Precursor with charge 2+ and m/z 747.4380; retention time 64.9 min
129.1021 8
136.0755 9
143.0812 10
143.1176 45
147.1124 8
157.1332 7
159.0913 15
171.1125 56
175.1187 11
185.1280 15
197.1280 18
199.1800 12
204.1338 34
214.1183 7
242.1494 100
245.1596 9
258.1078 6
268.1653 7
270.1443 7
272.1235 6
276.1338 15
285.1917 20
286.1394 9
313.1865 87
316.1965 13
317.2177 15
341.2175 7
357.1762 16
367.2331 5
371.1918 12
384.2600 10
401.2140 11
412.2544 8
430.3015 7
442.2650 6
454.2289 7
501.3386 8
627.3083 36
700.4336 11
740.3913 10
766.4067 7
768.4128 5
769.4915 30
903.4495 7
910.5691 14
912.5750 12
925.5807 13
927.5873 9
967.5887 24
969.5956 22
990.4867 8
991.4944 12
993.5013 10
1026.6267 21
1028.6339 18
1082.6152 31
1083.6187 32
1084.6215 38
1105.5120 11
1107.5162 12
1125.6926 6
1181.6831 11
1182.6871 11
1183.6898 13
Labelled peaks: 147.1124 (y1) | 204.1338 (y2) | 317.2177 (y3) | 430.3015 (y4) | 501.3386 (y5) | 700.4336 (y7) | 910.5691 (y9) | 967.5887 (y10) | 1082.6152 (y11) | 1181.6831 (y12) | 171.1125 (b2) | 242.1494 (b3) | 313.1865 (b4) | 412.2544 (b5) | 129.1021 (y1-H2O) | 143.1176 (a2) | 285.1917 (a4) | 384.2600 (a5) | 143.0812 (int AA) | 157.1332 (int IA-CO) | 185.1280 (int IA) | 268.1653 (int GPI) | 272.1235 (int VN(+0.98)G) | 286.1394 (int AVN(+0.98)) | 341.2175 (int VAAV) | 357.1762 (int AAVN(+0.98)) | 1083.6187 (y11 13C) | 1084.6215 (y11 13C2) | 1182.6871 (y12 13C) | 1183.6898 (y12 13C2)
Plausible peptides:
- AVAAVN(+0.98)GPIAQALIGK - 0.99
PTMs: deamidation on N6 | Elemental formula: C67H116N18O20 | Monoisotopic mass: 1492.8613 Da | Mass error: +0.1 ppm | Intensity explained: 62% | Bonds covered: 12 of 15 | Observed mass: 1492.861 Da | Residues the ladder does not order: A1-V2, P8-I9, A10-Q11

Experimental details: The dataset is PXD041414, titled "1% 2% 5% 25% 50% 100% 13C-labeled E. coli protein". The material is from Escherichia coli. Escherichia coli was grown in M9 medium with glucose at several 13C atom abundances (natural abundance up to 99%) to provide partially labelled proteomes for developing and testing Aerith, a software tool that simulates and visualises isotopic envelopes of labelled peptides and metabolites. A few 50% runs were re-acquired with different precursor isolation windows. Conditions of this sample: material: cells; medium: M9 minimal medium with glucose; extract: TCA-acetone protein extract, FASP tryptic digest; treatment: 13C-glucose labelling; dose: 5% 13C atom abundance. The digesting enzyme was trypsin. The measurements used Orbitrap Fusion as the mass spectrometer and HCD for fragmentation.